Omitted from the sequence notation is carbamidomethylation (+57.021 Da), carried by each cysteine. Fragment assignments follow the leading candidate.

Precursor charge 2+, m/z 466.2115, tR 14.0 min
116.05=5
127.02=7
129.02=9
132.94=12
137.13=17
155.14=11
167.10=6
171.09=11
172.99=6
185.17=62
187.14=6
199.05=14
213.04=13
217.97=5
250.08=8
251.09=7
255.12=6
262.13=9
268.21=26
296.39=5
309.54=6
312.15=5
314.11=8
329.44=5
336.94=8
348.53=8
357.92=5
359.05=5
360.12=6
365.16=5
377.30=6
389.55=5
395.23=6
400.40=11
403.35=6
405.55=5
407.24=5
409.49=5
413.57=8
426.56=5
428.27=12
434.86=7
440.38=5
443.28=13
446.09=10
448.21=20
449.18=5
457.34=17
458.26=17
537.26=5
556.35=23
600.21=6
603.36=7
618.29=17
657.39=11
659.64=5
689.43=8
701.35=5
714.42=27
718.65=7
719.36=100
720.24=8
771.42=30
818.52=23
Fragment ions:
y1 +R(+10)	185.17
y2 +E	314.11
y3 +E	443.28
y4 +L	556.35
y5 +T	657.39
y6 +G	714.42
y7 +G	771.42
b6	618.29
b6-H2O	600.21
a1	132.94
a7	719.36
precursor-H2O++	457.34
Sequence: CGGTLEER(+10), confident
Precursor error: -2.1 ppm
Share of listed intensity explained: 43%
Bonds covered: 7 of 7
Organism: Homo sapiens

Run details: Sample organism: Homo sapiens. The study maps the human mitochondrial TOM complex interactome and identifies TRABD as a new interactor. In this dataset, HEK293 cells were treated with TRABD siRNA or non-targeting siRNA, SILAC labelled, and lysates were mixed to measure the effect of TRABD knockdown on the cellular proteome, in four biological replicates with a label switch. Sample conditions: strain: HEK293 Flp-In T-REx; material: whole cell lysate; medium: SILAC DMEM high glucose with 10% dialyzed FBS; time: 72 h after siRNA transfection; silac mix: TRABD siRNA versus non-targeting siRNA. The protease used was trypsin. Note that the data were acquired on Orbitrap Ascend with HCD fragmentation. The fragment scans are low resolution (about ±0.5 m/z).